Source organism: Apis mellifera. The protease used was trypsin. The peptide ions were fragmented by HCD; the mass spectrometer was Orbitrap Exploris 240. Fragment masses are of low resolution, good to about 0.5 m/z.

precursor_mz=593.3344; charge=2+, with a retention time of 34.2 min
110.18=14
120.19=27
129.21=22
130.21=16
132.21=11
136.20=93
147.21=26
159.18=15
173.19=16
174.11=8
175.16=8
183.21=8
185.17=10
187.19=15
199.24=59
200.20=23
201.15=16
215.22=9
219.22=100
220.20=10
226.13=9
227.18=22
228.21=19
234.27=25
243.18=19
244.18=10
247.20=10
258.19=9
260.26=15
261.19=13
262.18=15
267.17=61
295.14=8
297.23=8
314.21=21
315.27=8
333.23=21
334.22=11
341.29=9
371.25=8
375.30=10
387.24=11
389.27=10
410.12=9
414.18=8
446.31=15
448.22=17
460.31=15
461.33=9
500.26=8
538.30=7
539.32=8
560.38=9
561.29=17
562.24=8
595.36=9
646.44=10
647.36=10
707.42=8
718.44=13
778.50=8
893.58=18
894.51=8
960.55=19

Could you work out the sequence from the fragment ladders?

Precursor m/z = 593.3344, charge = 2+, neutral mass = 1184.654 Da.

Starting from water plus a proton (19.018), the y series reads from the C-terminus:
y1 147.21: +128.19 = K/Q
y2 260.26: +113.05 = L/I
y3 389.27: +129.01 = E
y4 460.31: +71.04 = A
y5 646.44: +186.13 = W
How far from the last y ion to MH+? 539.22 = residues left unassigned

b-ion ladder, read starting at the N-terminus, from a single proton (1.007):
b2 227.18: +226.17 = maybe E + P, or L/I + L/I; order not shown
b3 341.29: +114.11 = N

Joining the ladders at b 341.29 and y 646.44: 198.94 = maybe A + K/Q; order not shown

Together the steps give [226.17 Da]N[198.94 Da]WAEL(K/Q), with each open stretch written as its mass. Read L as L or I.

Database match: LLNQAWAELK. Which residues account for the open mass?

Gap 226.17 -> LL (226.168)
Gap 198.94 -> QA (199.096)
Its calculated mass is 1184.655 Da, and the precursor gives 1184.654.

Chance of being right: 0.99
Peaks accounted for: 129.21 (y1-H2O); 147.21 (y1); 159.18 (immonium W); 199.24 (a2); 227.18 (b2); 243.18 (y2-NH3); 260.26 (y2); 341.29 (b3); 371.25 (y3-H2O); 389.27 (y3); 414.18 (y7-H2O 2+); 460.31 (y4); 646.44 (y5)